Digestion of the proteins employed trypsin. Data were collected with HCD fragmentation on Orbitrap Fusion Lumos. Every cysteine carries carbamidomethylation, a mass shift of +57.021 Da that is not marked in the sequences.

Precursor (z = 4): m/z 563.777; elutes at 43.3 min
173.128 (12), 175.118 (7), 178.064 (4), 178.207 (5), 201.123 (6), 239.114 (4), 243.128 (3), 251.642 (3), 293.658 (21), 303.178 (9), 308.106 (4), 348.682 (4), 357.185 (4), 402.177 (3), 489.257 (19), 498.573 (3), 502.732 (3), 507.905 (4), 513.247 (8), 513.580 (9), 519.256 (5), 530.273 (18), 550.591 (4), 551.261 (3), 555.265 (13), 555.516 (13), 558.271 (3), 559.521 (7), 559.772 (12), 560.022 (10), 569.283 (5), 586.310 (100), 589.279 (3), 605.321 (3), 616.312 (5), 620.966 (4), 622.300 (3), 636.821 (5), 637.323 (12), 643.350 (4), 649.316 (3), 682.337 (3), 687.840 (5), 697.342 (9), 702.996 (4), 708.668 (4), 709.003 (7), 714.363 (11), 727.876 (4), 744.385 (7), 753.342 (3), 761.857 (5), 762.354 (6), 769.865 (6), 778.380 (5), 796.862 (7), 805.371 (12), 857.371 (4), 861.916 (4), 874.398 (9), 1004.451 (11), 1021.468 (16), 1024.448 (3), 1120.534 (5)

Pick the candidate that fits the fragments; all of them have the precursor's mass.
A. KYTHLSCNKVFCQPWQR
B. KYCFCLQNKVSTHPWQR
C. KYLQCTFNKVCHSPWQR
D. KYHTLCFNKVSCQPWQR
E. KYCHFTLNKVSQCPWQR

Choose A, KYTHLSCNKVFCQPWQR.

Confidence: 99%
What each peak is: 586.31 is y4+; 293.66 is y4++; 489.26 is y3+; 530.27 is b4+; 1021.47 is y7+; 173.13 is internal LS-CO; 805.37 is y12++; 559.77 is parent-NH3++++ isotope; 1004.45 is b8+; 714.36 is y5+; 560.02 is parent-NH3++++ 2nd isotope; 303.18 is y2+; 874.40 is y6+; 697.34 is y5-NH3+; 513.58 is b12+++; 513.25 is b4-NH3+; 559.52 is parent-NH3++++; 709.00 is y16+++ isotope; 175.12 is y1+; 796.86 is y12-NH3++; 762.35 is y11++ isotope; 201.12 is internal LS; 769.87 is b12++; 761.86 is y11++; 1120.53 is y8+; 569.28 is y4-NH3+; 616.31 is b10++; 857.37 is y6-NH3+; 239.11 is internal TH; 308.11 is internal FC; 357.19 is b6-NH3++; 708.67 is y16+++; 861.92 is y13++; 643.35 is b5+; 402.18 is internal YTH; 753.34 is y11-NH3++; 502.73 is b8++; 558.27 is b9-NH3++